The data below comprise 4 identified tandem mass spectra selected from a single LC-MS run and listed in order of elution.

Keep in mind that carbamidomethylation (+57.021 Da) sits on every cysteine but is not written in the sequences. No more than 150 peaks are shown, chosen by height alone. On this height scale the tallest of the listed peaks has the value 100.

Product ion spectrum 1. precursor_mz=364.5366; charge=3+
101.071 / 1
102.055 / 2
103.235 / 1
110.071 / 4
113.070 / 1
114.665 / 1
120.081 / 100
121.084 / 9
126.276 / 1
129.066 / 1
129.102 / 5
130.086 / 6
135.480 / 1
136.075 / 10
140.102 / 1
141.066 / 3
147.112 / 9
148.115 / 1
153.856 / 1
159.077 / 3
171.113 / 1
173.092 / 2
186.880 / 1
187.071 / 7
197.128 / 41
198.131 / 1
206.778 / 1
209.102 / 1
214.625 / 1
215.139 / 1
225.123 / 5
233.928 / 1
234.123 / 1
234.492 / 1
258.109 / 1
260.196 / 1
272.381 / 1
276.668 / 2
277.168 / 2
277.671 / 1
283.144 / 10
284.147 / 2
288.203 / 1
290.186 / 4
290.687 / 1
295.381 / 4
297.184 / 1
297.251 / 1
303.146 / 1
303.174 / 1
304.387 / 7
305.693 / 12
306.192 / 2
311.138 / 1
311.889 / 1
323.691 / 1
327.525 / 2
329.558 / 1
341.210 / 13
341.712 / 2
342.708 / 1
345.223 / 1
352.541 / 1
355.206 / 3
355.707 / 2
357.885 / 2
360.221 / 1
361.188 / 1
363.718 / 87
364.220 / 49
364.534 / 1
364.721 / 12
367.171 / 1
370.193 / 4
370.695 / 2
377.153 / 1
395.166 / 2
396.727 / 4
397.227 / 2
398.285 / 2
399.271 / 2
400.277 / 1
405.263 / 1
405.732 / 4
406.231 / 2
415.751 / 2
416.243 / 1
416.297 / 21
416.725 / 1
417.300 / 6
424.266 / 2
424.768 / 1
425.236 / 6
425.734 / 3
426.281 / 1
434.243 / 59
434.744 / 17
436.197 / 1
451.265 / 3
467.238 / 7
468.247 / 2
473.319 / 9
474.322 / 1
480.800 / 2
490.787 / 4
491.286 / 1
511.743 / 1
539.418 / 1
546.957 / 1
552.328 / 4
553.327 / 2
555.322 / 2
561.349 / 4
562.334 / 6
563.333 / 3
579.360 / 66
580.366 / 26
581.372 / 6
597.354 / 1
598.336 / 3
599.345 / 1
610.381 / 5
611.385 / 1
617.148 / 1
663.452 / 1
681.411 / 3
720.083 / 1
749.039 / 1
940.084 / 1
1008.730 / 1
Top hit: [-17.0265]-QLGEAHGRLK
Match probability: 99%
Runners-up: none
Identified fragments:
- 101.071: imm. Q
- 102.055: imm. E
- 110.071: imm. H
- 129.102: y1-H2O
- 130.086: y1-NH3
- 147.112: y1
- 148.115: y1 isotope
- 159.077: internal-GE-CO
- 171.113: internal-LG
- 187.071: internal-GE
- 197.128: a2
- 198.131: a2 isotope
- 209.102: internal-AH
- 225.123: b2
- 258.109: internal-GEA
- 260.196: y2
- 305.693: y5++
- 306.192: y5++ isotope
- 327.525: y9+++
- 341.210: y6++
- 341.712: y6++ isotope
- 364.534: parent+++
- 395.166: internal-GEAH
- 396.727: y7-H2O++
- 397.227: y7-H2O++ isotope
- 398.285: y3-H2O
- 399.271: y3-NH3
- 400.277: y3-NH3 isotope
- 405.732: y7++
- 406.231: y7++ isotope
- 416.297: y3
- 417.300: y3 isotope
- 425.236: y8-H2O++
- 425.734: y8-H2O++ isotope
- 434.243: y8++
- 434.744: y8++ isotope
- 473.319: y4
- 474.322: y4 isotope
- 490.787: y9++
- 491.286: y9++ isotope
- 610.381: y5
- 611.385: y5 isotope
- 681.411: y6

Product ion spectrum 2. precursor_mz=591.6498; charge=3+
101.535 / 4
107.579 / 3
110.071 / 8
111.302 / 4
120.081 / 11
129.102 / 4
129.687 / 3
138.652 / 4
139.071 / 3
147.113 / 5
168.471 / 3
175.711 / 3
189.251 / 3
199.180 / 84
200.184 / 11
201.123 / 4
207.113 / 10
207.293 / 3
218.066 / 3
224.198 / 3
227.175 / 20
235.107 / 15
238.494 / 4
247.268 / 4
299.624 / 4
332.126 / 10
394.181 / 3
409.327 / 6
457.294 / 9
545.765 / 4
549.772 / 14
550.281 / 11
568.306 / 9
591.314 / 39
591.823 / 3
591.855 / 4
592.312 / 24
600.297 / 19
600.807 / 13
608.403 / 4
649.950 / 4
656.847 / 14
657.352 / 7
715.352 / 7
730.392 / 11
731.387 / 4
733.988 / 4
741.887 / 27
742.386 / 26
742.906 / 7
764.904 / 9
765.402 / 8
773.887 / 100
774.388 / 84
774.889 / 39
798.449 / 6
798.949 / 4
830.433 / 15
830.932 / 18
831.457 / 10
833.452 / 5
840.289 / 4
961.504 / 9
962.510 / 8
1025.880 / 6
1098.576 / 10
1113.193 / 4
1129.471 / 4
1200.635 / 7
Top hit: LISFLTHEDIM[+15.9949]PRGK
Match probability: 99%
Runners-up: none
Identified fragments:
- 110.071: imm. H
- 120.081: imm. F
- 129.102: y1-H2O
- 147.113: y1
- 199.180: a2
- 200.184: a2 isotope
- 201.123: internal-IS
- 207.113: internal-SF-CO
- 227.175: b2
- 235.107: internal-SF
- 457.294: y4
- 549.772: y9++
- 600.297: y10++
- 656.847: y11++
- 657.352: y11++ isotope
- 741.887: y13-CH4SO++
- 742.386: y13-CH4SO++ isotope
- 773.887: y13++
- 774.388: y13++ isotope
- 774.889: y13++ 2nd isotope
- 830.433: y14++
- 830.932: y14++ isotope

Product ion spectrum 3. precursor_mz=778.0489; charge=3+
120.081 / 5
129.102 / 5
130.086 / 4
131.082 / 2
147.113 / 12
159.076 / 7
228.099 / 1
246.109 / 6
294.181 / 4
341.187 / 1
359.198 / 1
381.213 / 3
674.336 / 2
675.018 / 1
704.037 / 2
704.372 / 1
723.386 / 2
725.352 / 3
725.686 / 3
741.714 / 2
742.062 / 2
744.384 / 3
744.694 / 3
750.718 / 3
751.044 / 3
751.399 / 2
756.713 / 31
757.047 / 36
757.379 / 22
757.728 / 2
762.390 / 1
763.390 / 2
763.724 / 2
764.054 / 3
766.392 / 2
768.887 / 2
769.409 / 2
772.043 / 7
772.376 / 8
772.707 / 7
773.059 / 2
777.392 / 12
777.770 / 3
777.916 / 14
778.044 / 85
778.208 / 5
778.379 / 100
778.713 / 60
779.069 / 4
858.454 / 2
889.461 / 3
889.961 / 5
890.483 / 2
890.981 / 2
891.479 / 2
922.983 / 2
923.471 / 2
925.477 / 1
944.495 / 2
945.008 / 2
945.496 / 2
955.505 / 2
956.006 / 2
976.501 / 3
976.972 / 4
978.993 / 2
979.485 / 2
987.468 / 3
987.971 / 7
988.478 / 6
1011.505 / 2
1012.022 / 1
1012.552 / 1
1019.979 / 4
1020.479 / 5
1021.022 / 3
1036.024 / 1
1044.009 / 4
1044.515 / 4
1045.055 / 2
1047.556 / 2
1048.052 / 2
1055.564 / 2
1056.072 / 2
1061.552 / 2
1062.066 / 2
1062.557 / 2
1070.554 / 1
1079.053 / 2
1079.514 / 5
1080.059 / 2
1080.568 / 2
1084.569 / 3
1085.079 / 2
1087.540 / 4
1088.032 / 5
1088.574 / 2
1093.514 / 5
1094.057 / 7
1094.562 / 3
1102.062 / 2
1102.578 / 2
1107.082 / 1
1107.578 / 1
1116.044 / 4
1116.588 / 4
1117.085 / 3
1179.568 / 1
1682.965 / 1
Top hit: TGSLEEM[+15.9949]TQRLREFQESFK
Match probability: 90%
Runners-up: none
Identified fragments:
- 120.081: imm. F
- 129.102: y1-H2O
- 130.086: y1-NH3
- 131.082: a2
- 147.113: y1
- 159.076: b2
- 228.099: b3-H2O
- 246.109: b3
- 294.181: y2
- 381.213: y3
- 725.352: y17+++
- 725.686: y17+++ isotope
- 756.713: parent-CH4SO+++
- 757.047: parent-CH4SO+++ isotope
- 757.379: parent-CH4SO+++ 2nd isotope
- 772.043: parent-H2O+++
- 772.376: parent-H2O+++ isotope
- 772.707: parent-H2O+++ 2nd isotope
- 778.044: parent+++
- 778.379: parent+++ isotope
- 778.713: parent+++ 2nd isotope
- 987.468: y15++
- 987.971: y15++ isotope
- 988.478: y15++ 2nd isotope
- 1012.022: y16-CH4SO++
- 1019.979: b17++
- 1020.479: b17++ isotope
- 1044.009: y16++
- 1044.515: y16++ isotope
- 1087.540: y17++
- 1088.032: y17++ isotope
- 1093.514: b18++
- 1116.044: y18++

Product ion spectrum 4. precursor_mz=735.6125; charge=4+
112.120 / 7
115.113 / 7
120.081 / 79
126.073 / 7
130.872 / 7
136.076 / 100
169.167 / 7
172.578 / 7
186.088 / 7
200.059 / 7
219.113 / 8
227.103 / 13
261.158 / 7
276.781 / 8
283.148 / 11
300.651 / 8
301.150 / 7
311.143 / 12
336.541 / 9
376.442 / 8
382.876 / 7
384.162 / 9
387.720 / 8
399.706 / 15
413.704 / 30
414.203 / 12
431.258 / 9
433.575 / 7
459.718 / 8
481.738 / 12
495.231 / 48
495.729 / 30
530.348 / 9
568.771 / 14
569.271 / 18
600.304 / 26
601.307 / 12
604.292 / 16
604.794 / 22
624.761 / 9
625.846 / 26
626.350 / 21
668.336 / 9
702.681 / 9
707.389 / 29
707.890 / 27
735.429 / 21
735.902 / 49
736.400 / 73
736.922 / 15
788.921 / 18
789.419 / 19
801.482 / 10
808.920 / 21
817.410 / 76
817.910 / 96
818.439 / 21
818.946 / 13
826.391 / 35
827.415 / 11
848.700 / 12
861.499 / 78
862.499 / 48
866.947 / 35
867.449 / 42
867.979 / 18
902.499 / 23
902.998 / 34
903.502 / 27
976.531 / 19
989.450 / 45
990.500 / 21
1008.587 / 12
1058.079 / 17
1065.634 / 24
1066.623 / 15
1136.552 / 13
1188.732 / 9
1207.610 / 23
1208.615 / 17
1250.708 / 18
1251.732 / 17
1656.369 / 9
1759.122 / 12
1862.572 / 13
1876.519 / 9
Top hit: AM[+15.9949]RPQPEYFAVGYYGQGFPSFLRNK
Match probability: 90%
Runners-up: none
Identified fragments:
- 120.081: imm. F
- 136.076: imm. Y
- 186.088: internal-GQ
- 219.113: internal-FA
- 227.103: internal-PE
- 261.158: y2
- 283.148: internal-YF-CO
- 300.651: b5++
- 311.143: internal-YF
- 413.704: b7++
- 414.203: b7++ isotope
- 431.258: y7++
- 495.231: b8++
- 495.729: b8++ isotope
- 530.348: y4
- 568.771: b9++
- 569.271: b9++ isotope
- 600.304: b5
- 601.307: b5 isotope
- 604.292: b10++
- 604.794: b10++ isotope
- 625.846: y11++
- 626.350: y11++ isotope
- 817.410: y14++
- 817.910: y14++ isotope
- 826.391: b7
- 861.499: y7
- 862.499: y7 isotope
- 866.947: y15++
- 867.449: y15++ isotope
- 989.450: b8
- 1008.587: y8

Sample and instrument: The sample analysed here came from Homo sapiens. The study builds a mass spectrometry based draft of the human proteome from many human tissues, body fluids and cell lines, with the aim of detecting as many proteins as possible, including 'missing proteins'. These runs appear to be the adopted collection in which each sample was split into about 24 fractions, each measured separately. Cleavage enzyme: trypsin. MS2 fragmentation method: HCD.